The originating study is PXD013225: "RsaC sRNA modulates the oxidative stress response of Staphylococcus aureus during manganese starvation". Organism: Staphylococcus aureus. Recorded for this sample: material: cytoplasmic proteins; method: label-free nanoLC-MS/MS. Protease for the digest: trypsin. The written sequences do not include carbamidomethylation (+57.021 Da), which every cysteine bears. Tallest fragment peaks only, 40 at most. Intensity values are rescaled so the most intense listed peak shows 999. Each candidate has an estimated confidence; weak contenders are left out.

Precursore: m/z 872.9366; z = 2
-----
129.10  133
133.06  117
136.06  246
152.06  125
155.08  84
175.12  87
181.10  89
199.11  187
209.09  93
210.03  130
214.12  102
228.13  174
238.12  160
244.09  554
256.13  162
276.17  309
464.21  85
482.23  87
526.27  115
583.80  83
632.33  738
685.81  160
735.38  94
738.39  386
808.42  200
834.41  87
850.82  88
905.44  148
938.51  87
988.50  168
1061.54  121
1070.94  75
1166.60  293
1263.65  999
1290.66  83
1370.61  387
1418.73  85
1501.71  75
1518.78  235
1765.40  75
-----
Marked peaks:
1263.65 → y11
632.33 → y11 2+
738.39 → y6
276.17 → y2
1166.60 → y10
1518.78 → y14
808.42 → y15 2+
199.11 → a2
256.13 → internal-PGT
238.12 → internal-PGT-H2O
526.27 → y9-H2O 2+
209.09 → b2-H2O
938.51 → y8
175.12 → y1
464.21 → b5-H2O
155.08 → internal-PG
583.80 → y10 2+
Putative peptide: EPPGTPPMTVPHLDTR
Match confidence: 0.99
Modified residues: none
From protein: Probable malate:quinone oxidoreductase 2 (mqo2, P65424)
Protein positions: 292-307
Protein's organism: Staphylococcus aureus